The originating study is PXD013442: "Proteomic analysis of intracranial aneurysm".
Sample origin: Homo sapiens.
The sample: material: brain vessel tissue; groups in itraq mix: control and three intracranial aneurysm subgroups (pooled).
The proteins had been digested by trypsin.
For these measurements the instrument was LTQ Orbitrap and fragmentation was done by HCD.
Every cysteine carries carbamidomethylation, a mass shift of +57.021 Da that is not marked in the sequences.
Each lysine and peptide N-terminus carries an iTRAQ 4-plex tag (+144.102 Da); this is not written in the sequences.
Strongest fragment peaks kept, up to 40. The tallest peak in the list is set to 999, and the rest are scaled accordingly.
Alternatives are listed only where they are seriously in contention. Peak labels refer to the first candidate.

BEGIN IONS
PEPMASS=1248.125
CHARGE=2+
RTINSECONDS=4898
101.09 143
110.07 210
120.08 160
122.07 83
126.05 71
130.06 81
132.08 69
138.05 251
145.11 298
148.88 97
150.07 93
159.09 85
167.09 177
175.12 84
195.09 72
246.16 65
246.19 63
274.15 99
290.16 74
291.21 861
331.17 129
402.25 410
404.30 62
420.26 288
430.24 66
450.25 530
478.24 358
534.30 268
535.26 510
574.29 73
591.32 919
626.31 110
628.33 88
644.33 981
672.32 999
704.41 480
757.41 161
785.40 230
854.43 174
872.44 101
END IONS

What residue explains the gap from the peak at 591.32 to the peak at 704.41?
With a residue mass of 113.08, leucine or isoleucine (L/I) matches the gap of 113.09.

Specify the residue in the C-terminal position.
K (lysine).

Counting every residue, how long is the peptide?
Length: 20 residues.

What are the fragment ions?
Imm-H 110.07
Imm-F 120.08
tag ion 145.11
Imm-W 159.09
internal-GH-CO 167.09
internal-GH 195.09
a(1) 246.16
b(1) 274.15
y(1) 291.21
b(2) 331.17
y(2)-H2O 402.25
y(2) 420.26
a(3) 450.25
b(3) 478.24
y(3) 534.30
b(4) 535.26
y(4)-NH3 574.29
y(4) 591.32
a(5) 644.33
b(5) 672.32
y(5) 704.41
a(6) 757.41
b(6) 785.40
b(7)-H2O 854.43
b(7) 872.44

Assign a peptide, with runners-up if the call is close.
EGFGHLSPTGTTEFWLGNEK - 0.99

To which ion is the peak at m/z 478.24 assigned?
It is b(3) at m/z 478.24: the first 3 residues (EGF), charge 1+.